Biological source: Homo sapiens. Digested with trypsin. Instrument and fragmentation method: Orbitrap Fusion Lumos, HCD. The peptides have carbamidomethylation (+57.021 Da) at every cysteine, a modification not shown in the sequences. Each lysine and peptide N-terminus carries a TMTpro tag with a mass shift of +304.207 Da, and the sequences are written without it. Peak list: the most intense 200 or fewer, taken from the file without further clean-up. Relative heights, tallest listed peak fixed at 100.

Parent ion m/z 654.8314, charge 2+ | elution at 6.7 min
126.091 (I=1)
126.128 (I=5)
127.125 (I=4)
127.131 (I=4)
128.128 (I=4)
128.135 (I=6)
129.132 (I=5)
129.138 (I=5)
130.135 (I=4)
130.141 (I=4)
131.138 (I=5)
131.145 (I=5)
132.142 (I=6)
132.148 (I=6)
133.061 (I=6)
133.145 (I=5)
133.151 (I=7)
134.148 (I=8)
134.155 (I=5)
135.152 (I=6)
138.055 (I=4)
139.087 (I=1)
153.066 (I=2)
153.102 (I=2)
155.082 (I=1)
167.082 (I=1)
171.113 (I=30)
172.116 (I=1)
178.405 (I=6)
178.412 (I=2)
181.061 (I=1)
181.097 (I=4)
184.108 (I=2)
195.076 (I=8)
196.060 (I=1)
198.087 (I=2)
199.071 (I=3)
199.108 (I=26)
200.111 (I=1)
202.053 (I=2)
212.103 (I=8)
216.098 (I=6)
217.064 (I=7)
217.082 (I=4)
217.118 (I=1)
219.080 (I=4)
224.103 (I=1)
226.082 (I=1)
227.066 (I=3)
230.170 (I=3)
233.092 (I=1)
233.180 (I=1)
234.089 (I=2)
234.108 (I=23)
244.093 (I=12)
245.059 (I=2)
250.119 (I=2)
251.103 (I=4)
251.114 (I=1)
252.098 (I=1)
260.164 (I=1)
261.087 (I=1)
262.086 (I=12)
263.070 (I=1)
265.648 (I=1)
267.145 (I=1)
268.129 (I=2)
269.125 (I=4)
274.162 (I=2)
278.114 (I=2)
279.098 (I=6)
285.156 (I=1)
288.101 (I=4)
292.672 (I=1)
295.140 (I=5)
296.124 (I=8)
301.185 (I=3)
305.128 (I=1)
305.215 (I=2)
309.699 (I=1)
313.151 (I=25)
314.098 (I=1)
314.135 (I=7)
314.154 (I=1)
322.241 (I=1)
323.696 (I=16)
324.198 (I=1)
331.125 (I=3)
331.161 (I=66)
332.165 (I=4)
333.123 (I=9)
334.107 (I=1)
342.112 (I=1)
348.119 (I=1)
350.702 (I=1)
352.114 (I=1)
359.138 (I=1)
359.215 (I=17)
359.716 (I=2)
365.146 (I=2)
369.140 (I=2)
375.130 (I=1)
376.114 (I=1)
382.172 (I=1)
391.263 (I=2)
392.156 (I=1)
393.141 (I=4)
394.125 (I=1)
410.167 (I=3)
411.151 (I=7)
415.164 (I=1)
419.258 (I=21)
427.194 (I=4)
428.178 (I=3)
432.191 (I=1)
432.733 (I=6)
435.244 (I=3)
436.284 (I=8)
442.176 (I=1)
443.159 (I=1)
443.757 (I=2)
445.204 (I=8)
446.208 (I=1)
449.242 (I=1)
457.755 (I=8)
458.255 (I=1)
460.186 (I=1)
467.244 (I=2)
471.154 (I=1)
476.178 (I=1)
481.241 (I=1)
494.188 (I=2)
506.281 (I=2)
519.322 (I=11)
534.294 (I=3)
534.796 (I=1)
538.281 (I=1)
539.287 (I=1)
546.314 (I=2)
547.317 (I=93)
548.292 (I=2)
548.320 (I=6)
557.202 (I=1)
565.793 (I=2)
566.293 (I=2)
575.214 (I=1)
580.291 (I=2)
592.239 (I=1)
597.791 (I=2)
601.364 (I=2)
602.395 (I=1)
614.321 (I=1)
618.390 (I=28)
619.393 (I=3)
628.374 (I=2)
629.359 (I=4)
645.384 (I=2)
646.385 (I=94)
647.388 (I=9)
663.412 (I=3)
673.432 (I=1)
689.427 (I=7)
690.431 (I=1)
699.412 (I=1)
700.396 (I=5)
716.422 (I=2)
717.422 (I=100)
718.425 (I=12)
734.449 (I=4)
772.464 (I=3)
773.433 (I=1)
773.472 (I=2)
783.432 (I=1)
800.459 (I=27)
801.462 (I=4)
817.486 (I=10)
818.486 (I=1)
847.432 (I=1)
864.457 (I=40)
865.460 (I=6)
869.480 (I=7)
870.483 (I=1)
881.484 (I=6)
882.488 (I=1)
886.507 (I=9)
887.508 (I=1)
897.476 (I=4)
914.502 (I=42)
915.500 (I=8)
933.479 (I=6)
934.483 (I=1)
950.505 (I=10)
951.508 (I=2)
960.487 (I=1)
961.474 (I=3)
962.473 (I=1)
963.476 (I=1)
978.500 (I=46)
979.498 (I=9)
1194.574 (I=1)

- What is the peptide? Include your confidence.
  NQVAM(ox)NPTN - 0.99

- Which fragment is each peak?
  126.128 -> reporter, 127.125 -> reporter, 127.131 -> reporter, 128.128 -> reporter, 128.135 -> reporter, 129.132 -> reporter, 129.138 -> reporter, 130.135 -> reporter, 130.141 -> reporter, 131.138 -> reporter, 131.145 -> reporter, 132.142 -> reporter, 132.148 -> reporter, 133.145 -> reporter, 133.151 -> reporter, 134.148 -> reporter, 134.155 -> reporter, 135.152 -> reporter, 171.113 -> int. VA, 172.116 -> int. VA M+1, 181.097 -> int. PT-H2O, 184.108 -> int. NP-CO, 199.108 -> int. PT, 200.111 -> int. PT M+1, 212.103 -> int. NP, 216.098 -> y2-H2O, 217.082 -> y2-NH3, 219.080 -> int. AM(ox), 234.089 -> int. M(ox)N-CO, 234.108 -> y2, 262.086 -> int. M(ox)N, 305.215 -> intact tag, 313.151 -> y3-H2O, 314.135 -> y3-NH3, 314.154 -> y3-H2O M+1, 331.161 -> y3, 332.165 -> y3 M+1, 333.123 -> int. AM(ox)N, 359.138 -> int. M(ox)NP, 391.263 -> a1, 419.258 -> b1, 427.194 -> y4-H2O, 428.178 -> y4-NH3, 432.191 -> int. VAM(ox)N, 445.204 -> y4, 446.208 -> int. QVAM(ox), 460.186 -> int. M(ox)NPT, 519.322 -> a2, 547.317 -> b2, 548.320 -> b2 M+1, 575.214 -> y5-NH3, 592.239 -> y5, 618.390 -> a3, 619.393 -> a3 M+1, 628.374 -> b3-H2O, 629.359 -> b3-NH3, 646.385 -> b3, 647.388 -> b3 M+1, 689.427 -> a4, 690.431 -> a4 M+1, 699.412 -> b4-H2O, 700.396 -> b4-NH3, 717.422 -> b4, 718.425 -> b4 M+1, 800.459 -> b5-CH4SO, 801.462 -> b5-CH4SO M+1, 847.432 -> b5-NH3, 864.457 -> b5, 865.460 -> b5 M+1, 914.502 -> b6-CH4SO, 915.500 -> b6-CH4SO M+1, 950.505 -> a6, 951.508 -> a6 M+1, 960.487 -> b6-H2O, 961.474 -> b6-NH3, 962.473 -> b6-NH3 M+1, 963.476 -> b6-NH3 M+2, 978.500 -> b6, 979.498 -> b6 M+1